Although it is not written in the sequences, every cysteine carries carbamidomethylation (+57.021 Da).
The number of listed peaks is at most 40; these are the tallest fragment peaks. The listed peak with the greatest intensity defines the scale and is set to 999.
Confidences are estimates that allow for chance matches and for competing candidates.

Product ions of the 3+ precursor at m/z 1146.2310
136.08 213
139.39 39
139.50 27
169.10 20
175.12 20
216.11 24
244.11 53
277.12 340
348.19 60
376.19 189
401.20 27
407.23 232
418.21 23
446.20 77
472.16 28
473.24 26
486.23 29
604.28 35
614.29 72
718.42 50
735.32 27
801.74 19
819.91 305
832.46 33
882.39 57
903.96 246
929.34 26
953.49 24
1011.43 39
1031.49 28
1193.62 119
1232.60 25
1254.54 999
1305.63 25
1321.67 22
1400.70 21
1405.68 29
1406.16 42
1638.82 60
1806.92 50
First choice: ITADLLSNGIDVYPQKEFDEDAEDRLVNEK (prob. 60%)
Observed mass: 3435.671 Da
Fragment annotation:
- 136.08: imm(Y)
- 401.20: b4
- 1031.49: y17²⁺
- 1405.68: y24²⁺

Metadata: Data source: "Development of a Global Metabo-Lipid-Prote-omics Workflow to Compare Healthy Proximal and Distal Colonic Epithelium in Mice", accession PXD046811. Sample: Mus musculus. Conditions of this sample: genotype: wild type; health: healthy. Protease used: trypsin. The fragmentation method was HCD, and the measurements were made on Q Exactive HF-X.